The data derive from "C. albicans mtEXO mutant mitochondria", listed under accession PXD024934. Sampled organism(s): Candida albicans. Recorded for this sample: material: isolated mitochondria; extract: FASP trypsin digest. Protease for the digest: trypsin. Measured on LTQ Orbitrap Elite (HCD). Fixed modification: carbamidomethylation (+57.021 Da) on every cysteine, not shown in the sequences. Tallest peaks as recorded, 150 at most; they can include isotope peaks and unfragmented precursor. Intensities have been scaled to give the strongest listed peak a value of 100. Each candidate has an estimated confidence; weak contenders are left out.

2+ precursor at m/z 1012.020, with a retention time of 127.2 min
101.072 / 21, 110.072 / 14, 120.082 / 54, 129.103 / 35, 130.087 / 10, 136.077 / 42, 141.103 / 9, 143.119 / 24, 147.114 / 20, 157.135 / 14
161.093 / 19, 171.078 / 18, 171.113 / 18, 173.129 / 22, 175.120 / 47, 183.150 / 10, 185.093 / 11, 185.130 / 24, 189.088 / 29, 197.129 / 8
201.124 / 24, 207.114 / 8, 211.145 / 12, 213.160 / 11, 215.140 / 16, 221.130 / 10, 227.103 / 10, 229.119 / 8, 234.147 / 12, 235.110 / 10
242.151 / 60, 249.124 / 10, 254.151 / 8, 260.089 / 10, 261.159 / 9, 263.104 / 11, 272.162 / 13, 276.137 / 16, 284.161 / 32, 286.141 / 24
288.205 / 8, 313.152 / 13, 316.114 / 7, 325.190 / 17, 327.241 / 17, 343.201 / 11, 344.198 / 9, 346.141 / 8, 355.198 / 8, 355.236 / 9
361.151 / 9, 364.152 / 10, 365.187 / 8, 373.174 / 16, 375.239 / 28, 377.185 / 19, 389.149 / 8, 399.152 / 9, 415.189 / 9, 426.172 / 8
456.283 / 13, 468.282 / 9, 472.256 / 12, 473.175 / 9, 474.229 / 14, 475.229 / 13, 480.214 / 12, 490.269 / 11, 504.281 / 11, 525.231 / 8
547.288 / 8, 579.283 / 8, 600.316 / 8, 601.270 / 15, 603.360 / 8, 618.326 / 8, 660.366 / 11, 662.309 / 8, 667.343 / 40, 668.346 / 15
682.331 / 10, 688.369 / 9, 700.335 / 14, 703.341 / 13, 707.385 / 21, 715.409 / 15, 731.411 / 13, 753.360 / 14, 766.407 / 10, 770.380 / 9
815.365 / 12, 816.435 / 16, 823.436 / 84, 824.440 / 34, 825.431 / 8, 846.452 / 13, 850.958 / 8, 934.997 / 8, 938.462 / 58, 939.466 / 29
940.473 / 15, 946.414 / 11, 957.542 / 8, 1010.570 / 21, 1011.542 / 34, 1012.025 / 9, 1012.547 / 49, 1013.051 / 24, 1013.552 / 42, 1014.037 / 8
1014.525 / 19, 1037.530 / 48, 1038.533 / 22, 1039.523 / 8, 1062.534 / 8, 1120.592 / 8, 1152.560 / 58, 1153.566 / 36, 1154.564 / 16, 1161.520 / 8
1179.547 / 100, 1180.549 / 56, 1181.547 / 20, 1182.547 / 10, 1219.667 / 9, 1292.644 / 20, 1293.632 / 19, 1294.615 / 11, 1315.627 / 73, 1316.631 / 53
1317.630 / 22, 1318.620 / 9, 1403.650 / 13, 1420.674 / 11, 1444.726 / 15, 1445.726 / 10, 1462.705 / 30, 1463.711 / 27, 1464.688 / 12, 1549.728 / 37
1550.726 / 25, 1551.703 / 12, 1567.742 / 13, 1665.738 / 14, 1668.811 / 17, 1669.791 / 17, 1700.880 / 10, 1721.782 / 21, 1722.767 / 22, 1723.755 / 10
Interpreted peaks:
147.114: y1 +K
234.147: y2 +S
365.187: y3 +M
480.214: y4 +D
579.283: y5 +V
707.385: y6 +K
1179.547: y10
1292.644: y11 +L
1420.674: y12 +Q
1567.742: y13 +F
1668.811: y14 +T
185.130: b2 +AL
242.151: b3 +G
355.236: b4 +I
456.283: b5 +T
603.360: b6 +F
731.411: b7 +Q
129.103: y1-H2O
130.087: y1-NH3
1161.520: y10-H2O
1403.650: y12-NH3
1549.728: y13-H2O
157.135: a2
327.241: a4
1012.025: p++
254.151: internal GIT-H2O
272.162: internal GIT
343.201: internal DKV
377.185: internal TFQ
473.175: internal PEMD
490.269: internal ITFQ
601.270: internal PEMDK
700.335: internal PEMDKV
101.072: imm(Q)
120.082: imm(F)
1180.549: y10 M+1
1181.547: y10 M+2
1182.547: y10 M+3
1550.726: y13-H2O M+1
Peptide: ALGITFQLPEMDKVDMSK, probability 0.99
Chemical formula: C89H147N21O28S2
Monoisotopic mass: 2022.0166 Da
From protein: I-AAA protease (YME1, A0A1D8PME0)
Organism: Candida albicans
Precursor neutral mass: 2022.025 Da
Order not fixed by the main ion series: A1-L2, P9-D12